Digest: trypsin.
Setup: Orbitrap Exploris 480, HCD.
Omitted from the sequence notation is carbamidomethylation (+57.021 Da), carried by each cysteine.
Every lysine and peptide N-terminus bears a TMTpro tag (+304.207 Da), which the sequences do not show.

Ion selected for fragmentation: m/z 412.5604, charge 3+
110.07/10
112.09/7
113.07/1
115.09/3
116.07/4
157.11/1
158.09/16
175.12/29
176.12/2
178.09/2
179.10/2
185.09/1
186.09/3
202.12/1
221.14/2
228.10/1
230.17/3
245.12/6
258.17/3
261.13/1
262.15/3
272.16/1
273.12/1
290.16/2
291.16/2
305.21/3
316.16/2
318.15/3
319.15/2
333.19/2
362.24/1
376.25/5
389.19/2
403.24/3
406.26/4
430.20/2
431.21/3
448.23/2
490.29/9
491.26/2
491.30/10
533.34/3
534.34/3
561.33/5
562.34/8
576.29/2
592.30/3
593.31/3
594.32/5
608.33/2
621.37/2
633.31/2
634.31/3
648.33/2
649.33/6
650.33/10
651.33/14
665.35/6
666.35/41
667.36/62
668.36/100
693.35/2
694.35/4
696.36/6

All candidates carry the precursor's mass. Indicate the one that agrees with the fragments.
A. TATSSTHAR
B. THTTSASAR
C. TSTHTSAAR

Answer: B (THTTSASAR). b and y ions matched: 2 for A, 7 for B and 2 for C.

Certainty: probable, 95%
Ions assigned: 110.07 is H immonium | 112.09 is R-NH3 immonium | 157.11 is y1-H2O | 158.09 is y1-NH3 | 175.12 is y1 | 272.16 is b2²⁺ | 305.21 is whole tag | 316.16 is y3-NH3 | 333.19 is y3 | 406.26 is b1 | 491.26 is y5 | 592.30 is y6 | 693.35 is y7